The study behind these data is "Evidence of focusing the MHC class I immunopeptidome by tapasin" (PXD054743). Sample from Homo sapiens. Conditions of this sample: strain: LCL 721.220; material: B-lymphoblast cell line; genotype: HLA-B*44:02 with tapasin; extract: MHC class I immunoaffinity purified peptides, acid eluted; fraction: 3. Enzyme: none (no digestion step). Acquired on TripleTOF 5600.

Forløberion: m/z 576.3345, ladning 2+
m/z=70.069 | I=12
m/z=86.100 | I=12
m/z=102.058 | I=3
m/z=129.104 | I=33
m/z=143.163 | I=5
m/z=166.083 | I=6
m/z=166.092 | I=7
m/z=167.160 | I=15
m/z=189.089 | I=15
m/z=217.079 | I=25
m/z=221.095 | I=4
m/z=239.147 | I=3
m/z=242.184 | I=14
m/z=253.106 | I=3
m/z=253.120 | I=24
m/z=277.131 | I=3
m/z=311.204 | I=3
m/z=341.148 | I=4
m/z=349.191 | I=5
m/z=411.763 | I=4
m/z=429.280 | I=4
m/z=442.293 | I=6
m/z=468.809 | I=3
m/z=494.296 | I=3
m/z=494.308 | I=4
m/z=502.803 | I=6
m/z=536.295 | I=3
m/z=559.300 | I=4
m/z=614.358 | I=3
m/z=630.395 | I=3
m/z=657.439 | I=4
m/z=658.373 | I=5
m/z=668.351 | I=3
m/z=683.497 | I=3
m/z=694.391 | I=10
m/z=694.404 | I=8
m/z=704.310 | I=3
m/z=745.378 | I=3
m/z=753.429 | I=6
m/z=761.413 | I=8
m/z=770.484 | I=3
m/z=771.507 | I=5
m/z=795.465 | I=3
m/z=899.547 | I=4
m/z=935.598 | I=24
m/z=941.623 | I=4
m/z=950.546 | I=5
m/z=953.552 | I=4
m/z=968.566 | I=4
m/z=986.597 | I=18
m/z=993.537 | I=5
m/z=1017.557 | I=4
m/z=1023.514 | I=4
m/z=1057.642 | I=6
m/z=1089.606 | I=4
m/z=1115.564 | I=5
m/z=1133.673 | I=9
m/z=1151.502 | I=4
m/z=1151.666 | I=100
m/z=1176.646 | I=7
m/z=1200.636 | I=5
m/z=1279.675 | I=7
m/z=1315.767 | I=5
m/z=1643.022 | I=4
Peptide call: SELKTVLKSF (prob. 99%)
Molecular formula: C53H90N12O16 | Theoretical neutral mass: 1150.6598 Da | Mass error: -4.6 ppm | Explained intensity: 45% | Bond coverage: 7 of 9 | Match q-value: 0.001 | Protein match: ATP synthase peripheral stalk subunit OSCP, mitochondrial (ATP5PO, P48047) | Protein positions: 155-164 | Taxon: Homo sapiens | Measured neutral mass: 1150.654 Da | Residues the ladder does not order: S1-E2, L7-K8
Fragment assignments: prec (1151.666), b2 (217.079), y8 (935.598), y2 (253.120), b9 (986.597), a2 (189.089), y6 (694.404), y1 (166.083), b6 (658.373), b5 (559.300), b9-H2O (968.566), b8 (899.547), y7^2+ (411.763), y4 (494.296)